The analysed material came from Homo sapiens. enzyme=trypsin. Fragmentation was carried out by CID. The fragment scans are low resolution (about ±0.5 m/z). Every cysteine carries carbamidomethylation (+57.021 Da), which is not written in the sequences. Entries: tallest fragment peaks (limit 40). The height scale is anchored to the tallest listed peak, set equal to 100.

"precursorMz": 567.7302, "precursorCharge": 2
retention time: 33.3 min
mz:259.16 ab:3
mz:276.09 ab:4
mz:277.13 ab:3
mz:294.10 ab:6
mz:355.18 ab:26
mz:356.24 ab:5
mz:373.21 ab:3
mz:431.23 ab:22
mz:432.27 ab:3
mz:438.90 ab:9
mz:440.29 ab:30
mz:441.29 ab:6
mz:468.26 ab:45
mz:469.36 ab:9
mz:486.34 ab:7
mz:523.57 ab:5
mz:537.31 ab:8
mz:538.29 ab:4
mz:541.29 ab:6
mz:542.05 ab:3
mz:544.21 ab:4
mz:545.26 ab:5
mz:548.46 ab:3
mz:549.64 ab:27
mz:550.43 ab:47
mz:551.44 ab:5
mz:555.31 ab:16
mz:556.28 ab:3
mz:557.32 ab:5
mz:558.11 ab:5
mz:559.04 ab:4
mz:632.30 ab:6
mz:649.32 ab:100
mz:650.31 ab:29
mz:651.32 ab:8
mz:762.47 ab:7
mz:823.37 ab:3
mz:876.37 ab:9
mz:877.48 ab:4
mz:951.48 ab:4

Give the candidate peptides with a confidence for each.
{"EENLSMHQM[+15.9949]": "99%"}

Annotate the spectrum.
ion	m/z
y2+ +QM[+15.9949]	294.10
y3+ +H	431.23
y5+ +SM	649.32
y6+ +L	762.47
y7+ +N	876.37
y7++	438.90
b2+ +EE	259.16
b3+ +N	373.21
b4+ +L	486.34
y2-H2O+	276.09
y4-H2O+	544.21
y5-NH3+	632.30
b3-H2O+	355.18
b4-H2O+	468.26
b5-H2O+	555.31
b7-H2O+	823.37
b8-H2O+	951.48
y3+ isotope	432.27
b4-H2O+ isotope	469.36
y5+ isotope	650.31
y7+ isotope	877.48

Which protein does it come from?
Isoform 2 of Tropomyosin alpha-1 chain (TPM1, P09493-2), residues 209 to 217; the same sequence is also encoded elsewhere (other genes: 1).

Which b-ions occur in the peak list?
b2, b3 and b4.